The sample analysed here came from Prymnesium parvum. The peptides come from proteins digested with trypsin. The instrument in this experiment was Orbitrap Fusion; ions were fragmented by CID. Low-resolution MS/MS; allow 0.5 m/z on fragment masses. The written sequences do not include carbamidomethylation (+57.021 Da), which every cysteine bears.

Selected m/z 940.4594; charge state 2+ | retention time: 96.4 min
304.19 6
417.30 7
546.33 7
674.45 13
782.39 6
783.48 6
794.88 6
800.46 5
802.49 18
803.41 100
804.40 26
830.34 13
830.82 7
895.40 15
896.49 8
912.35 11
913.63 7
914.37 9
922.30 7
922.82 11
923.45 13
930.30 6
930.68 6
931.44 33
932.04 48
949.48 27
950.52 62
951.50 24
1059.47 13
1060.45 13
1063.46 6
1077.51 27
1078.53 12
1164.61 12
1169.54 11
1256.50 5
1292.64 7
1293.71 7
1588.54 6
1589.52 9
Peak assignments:
ion	m/z
y7	803.41
y8 +F	950.52
y9 +L	1063.46
y10 +T	1164.61
y11 +Q	1292.64
b8	930.30
b9 +F	1077.51
b7-NH3	800.46
b8-H2O	912.35
b8-NH3	913.63
b9-H2O	1059.47
b9-NH3	1060.45
precursor-H2O^2	931.44
y7+i	804.40
y8+i	951.50
b9+i	1078.53
y11+i	1293.71
ID: QLQSMQTLFPSSELDR [very likely]
Formula: C80H130N22O28S; Calculated mass: 1878.9146 Da; Protein: ENTH domain-containing protein (AB1Y20_016550, A0AB34ID40); Residues: 234-249; Neutral mass: 1878.904 Da; Order not fixed by the main ion series: Q1-M5, P10-R16